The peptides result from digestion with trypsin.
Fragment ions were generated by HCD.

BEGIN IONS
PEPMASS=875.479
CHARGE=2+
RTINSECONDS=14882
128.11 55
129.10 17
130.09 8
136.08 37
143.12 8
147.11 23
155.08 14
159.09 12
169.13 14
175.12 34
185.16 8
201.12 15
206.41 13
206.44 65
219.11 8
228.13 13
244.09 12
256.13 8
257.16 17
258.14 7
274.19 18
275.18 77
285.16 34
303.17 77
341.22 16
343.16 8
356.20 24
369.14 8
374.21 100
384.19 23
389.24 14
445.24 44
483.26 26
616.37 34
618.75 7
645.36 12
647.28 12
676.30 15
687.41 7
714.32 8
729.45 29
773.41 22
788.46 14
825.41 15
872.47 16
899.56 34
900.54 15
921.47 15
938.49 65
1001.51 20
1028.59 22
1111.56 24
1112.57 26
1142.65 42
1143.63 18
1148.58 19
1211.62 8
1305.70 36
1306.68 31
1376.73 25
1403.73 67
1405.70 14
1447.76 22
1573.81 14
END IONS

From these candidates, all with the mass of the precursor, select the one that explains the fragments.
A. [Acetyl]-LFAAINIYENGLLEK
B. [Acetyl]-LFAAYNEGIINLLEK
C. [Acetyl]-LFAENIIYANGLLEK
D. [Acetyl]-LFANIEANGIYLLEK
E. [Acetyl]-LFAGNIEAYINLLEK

[Acetyl]-LFAAYNEGIINLLEK (B).

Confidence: confident
Ions assigned: 128.11 a1, 129.10 y1-H2O, 130.09 y1-NH3, 136.08 Y immonium, 147.11 y1, 219.11 internal FA, 228.13 internal IN, 244.09 internal NE, 258.14 y2-H2O, 275.18 a2, 285.16 b2-H2O, 303.17 b2, 341.22 internal IIN, 356.20 b3-H2O, 374.21 b3, 389.24 y3, 445.24 b4, 616.37 y5, 729.45 y6, 899.56 y8, 1028.59 y9, 1142.65 y10, 1305.70 y11, 1376.73 y12, 1447.76 y13